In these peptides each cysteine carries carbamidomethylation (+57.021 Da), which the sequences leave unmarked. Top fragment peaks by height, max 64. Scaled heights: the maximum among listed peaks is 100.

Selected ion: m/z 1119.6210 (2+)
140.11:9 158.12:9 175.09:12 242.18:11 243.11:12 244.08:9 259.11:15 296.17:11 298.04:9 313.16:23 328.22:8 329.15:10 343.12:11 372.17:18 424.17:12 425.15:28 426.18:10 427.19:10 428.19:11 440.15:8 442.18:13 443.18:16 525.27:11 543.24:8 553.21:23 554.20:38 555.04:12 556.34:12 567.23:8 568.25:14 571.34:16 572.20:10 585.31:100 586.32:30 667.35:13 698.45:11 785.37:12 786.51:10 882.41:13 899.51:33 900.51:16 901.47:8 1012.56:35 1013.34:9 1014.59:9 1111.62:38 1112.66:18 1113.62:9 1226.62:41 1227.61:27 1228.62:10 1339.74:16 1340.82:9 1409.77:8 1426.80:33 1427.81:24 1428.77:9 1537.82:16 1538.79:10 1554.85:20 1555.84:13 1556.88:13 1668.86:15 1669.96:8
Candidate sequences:
1. QALEEIQSLDVINSIPSILR - 0.99
PTMs: none; Formula: C98H168N26O33; Share of listed intensity explained: 71%; Bond coverage: 13 of 19; Species: Trichodesmium erythraeum; Precursor neutral mass: 2237.227 Da; Order not fixed by the main ion series: Q1-L3, L9-D10, P16-L19
Matched peaks:
ion	m/z
y5+	585.31
y11+ or b11+	1226.62
b5-NH3+	554.20
y10+	1111.62
y9+	1012.56
y13+	1426.80
y8+	899.51
y5+ M+1	586.32
b4-NH3+	425.15
y13+ M+1	1427.81
b3+	313.16
b5-H2O+	553.21
y14+	1554.85
y10+ M+1	1112.66
y12+	1339.74
y14-NH3+	1537.82
y8+ M+1	900.51
b5+	571.34
y5-NH3+	568.25
y14+ M+1	1555.84
b4+	442.18
b6-NH3+	667.35
b8-NH3+	882.41
b5-NH3+ M+1	555.04
b4-H2O+	424.17
y1+	175.09
y7+	785.37
y10++	556.34
y6+	698.45
b3-NH3+	296.17
y14-NH3+ M+1	1538.79
b4-NH3+ M+1	426.18
y12+ M+1	1340.82
y1-NH3+	158.12
a5+	543.24
y13-NH3+	1409.77
y5-H2O+	567.23

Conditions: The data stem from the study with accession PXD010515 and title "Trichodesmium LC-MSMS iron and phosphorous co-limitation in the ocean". The sample was taken from Trichodesmium erythraeum IMS101. Experimental condition: strain: IMS101. The peptides result from digestion with trypsin. The spectra were recorded on Orbitrap Fusion. Low-resolution MS/MS; allow 0.5 m/z on fragment masses.